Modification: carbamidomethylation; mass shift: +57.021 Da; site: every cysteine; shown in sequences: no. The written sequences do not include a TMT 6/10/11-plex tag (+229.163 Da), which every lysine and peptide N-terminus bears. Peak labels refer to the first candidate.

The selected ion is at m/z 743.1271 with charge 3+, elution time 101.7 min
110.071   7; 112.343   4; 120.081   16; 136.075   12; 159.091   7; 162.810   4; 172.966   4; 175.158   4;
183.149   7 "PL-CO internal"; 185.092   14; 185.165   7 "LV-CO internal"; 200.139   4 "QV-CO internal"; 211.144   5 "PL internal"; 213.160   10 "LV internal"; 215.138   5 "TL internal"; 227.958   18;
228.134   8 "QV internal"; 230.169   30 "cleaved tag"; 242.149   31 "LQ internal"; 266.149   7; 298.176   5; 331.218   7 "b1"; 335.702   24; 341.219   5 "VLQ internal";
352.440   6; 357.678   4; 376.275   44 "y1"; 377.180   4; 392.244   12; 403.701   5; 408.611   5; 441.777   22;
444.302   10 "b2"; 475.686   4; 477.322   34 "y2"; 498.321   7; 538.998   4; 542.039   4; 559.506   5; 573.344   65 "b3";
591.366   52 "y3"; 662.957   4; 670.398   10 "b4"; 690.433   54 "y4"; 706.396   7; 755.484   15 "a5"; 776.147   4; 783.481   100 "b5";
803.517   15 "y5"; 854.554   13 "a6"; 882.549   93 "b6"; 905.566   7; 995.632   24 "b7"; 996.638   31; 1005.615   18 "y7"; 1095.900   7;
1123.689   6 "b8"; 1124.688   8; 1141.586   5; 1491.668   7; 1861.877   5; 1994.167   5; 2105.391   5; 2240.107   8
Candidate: TLEPLVLQVTTLVNTK 99%
Molecular formula: C96[13C]8H181N21[15N]2O29
Monoisotopic mass: 2226.3605 Da
Explained intensity: 68%
Cleavages seen: 14 of 15
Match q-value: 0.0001
Measured neutral mass: 2226.359 Da

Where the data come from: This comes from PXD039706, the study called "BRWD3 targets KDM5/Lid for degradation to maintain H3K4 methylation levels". Organism: Drosophila melanogaster. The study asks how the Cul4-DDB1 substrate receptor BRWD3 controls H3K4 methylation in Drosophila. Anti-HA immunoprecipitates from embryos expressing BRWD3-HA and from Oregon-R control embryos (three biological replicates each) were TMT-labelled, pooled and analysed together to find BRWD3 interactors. The sample: material: embryos; time: 18-24 h after egg laying; extract: anti-HA immunoprecipitation; mixed conditions: BRWD3-HA IP and Oregon-R control IP, 3 replicates each. Peptides were generated by digestion with trypsin. Fragmentation: HCD; instrument: Orbitrap Fusion.